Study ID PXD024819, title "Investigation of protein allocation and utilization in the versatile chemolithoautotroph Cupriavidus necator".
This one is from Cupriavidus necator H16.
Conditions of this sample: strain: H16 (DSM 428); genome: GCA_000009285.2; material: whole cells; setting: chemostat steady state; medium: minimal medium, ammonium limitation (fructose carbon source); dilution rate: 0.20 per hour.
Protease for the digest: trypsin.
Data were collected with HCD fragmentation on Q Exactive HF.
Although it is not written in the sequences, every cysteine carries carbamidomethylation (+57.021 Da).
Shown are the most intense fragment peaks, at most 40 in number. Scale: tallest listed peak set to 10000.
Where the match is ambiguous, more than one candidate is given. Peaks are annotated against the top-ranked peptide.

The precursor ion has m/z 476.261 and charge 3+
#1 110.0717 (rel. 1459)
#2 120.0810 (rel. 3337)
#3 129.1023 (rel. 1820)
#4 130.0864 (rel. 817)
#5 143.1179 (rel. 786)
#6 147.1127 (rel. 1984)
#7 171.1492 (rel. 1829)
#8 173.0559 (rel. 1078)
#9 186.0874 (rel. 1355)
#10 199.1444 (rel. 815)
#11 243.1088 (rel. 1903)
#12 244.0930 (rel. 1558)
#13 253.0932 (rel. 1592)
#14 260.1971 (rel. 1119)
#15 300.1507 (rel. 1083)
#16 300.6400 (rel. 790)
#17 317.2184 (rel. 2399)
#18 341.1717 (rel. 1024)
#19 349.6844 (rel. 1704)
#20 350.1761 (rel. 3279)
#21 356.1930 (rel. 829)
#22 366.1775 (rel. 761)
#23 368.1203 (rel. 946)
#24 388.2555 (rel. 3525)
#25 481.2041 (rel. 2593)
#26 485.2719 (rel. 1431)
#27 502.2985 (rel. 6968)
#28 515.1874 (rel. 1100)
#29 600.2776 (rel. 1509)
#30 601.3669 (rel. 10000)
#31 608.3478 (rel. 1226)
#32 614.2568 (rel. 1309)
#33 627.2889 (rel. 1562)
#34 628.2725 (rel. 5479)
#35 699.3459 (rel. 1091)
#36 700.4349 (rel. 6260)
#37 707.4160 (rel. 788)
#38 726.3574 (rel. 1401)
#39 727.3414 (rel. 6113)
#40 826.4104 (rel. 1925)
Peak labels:
ion	m/z
y6	601.37
y5	502.30
y7	700.43
b6	727.34
b5	628.27
y4	388.26
F immonium	120.08
b4	481.20
y3	317.22
y1	147.11
b7	826.41
int NAG	243.11
int VV-28	171.15
y1-18	129.10
int DH	253.09
a5	600.28
H immonium	110.07
y5-17	485.27
int NA	186.09
y2	260.20
int DHN(deam)F	515.19
a6	699.35
int DHN(deam)	368.12
int NAGL	356.19
y1-17	130.09
int VV	199.14
b3	366.18
Rank 1: IDHN(deam)FVVVNAGLK 0.98
Modifications: deamidation on N4 | Formula: C65H103N17O19 | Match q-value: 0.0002 | Source protein: 30S ribosomal protein S1 (rpsA, Q0KDH6) | Position in protein: 36-48 | Species: Cupriavidus necator | Order not shown by the fragments: I1-H3